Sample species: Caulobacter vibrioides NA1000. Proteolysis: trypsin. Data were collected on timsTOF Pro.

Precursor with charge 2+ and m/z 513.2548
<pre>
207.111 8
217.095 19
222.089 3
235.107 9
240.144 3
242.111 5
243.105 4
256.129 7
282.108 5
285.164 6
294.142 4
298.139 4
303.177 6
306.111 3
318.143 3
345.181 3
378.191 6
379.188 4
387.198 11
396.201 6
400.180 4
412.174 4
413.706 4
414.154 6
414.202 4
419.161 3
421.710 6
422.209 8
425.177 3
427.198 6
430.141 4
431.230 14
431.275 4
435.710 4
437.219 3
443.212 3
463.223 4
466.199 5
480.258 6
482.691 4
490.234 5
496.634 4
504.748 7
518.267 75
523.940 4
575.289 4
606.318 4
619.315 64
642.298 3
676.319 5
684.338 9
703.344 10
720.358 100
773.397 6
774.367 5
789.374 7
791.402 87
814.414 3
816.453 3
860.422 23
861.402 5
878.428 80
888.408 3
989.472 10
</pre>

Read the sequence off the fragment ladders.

For precursor m/z 513.2548 and charge 2+: neutral mass 1024.495 Da.

y series (read from the C-terminus; start 19.018, water plus a proton):
y2 303.177: +284.159 = a gap that may be Q + R (this step gives no order)
y3 431.230: +128.053 = Q
y4 518.267: +87.037 = S
y5 619.315: +101.048 = T
y6 720.358: +101.043 = T
y7 791.402: +71.044 = A
y8 878.428: +87.026 = S
The whole peptide (MH+) lies 147.07 above the last y ion, matching F

Together the steps give FSATTSQ<284.159>, with each open stretch written as its mass.

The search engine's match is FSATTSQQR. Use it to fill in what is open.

The gap of 284.159 is QR, calculated 284.160.
Whole peptide: calculated 1024.494 Da, measured 1024.495.

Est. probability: 99%
Fragment matches:
* 303.177 = y2+
* 431.230 = y3+
* 518.267 = y4+
* 619.315 = y5+
* 720.358 = y6+
* 791.402 = y7+
* 396.201 = y7++
* 878.428 = y8+
* 235.107 = b2+
* 285.164 = y2-H2O+
* 414.202 = y3-NH3+
* 703.344 = y6-NH3+
* 773.397 = y7-H2O+
* 774.367 = y7-NH3+
* 387.198 = y7-H2O++
* 860.422 = y8-H2O+
* 861.402 = y8-NH3+
* 217.095 = b2-H2O+
* 490.234 = b5-H2O+
* 207.111 = a2+
* 504.748 = p-NH3++